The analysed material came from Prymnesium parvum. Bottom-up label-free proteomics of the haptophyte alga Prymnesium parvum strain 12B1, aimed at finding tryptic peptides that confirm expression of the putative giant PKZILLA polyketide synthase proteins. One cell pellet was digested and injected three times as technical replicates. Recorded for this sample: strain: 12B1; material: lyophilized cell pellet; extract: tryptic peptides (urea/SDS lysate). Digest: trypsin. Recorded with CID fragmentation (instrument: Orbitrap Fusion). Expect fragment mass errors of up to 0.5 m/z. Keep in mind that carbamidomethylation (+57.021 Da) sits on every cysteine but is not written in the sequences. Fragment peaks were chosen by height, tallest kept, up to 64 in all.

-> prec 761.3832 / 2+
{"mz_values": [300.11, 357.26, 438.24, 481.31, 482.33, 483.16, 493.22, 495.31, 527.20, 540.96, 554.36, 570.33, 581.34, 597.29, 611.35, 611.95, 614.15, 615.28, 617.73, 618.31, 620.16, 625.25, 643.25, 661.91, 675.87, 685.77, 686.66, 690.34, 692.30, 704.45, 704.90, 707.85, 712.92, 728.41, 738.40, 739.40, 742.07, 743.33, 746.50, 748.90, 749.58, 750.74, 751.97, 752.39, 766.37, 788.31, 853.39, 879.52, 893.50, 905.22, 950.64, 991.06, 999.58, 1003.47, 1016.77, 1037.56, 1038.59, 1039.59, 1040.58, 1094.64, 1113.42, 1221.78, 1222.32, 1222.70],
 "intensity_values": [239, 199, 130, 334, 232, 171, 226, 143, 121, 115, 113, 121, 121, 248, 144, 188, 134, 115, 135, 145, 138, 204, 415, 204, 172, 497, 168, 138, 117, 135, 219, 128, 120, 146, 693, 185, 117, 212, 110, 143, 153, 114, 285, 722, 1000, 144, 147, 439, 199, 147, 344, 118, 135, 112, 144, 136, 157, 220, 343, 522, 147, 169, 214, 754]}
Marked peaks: 438.24 [y4], 495.31 [y5], 766.37 [y8], 879.52 [y9], 950.64 [y10], 1037.56 [y11], 1094.64 [y12], 1222.70 [y14], 611.95 [y14++], 704.90 [y15++], 300.11 [b2], 357.26 [b3], 643.25 [b7], 853.39 [b9], 554.36 [b6-H2O], 625.25 [b7-H2O], 738.40 [b8-H2O], 752.39 [precursor-H2O++], 739.40 [b8-H2O 13C]
Matches:
#1 IWGAGSALPSSGGFSK (99%)
Modifications: none; Monoisotopic mass: 1520.7623 Da; Error: -6.9 ppm; Bonds covered: 11 of 15; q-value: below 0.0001; Protein match: Glycolipid transfer protein domain-containing protein (AB1Y20_016312, A0AB34IEV3); Location: 17-32; Species: Prymnesium parvum; Neutral mass: 1520.752 Da; Order not fixed by the main ion series: G13-K16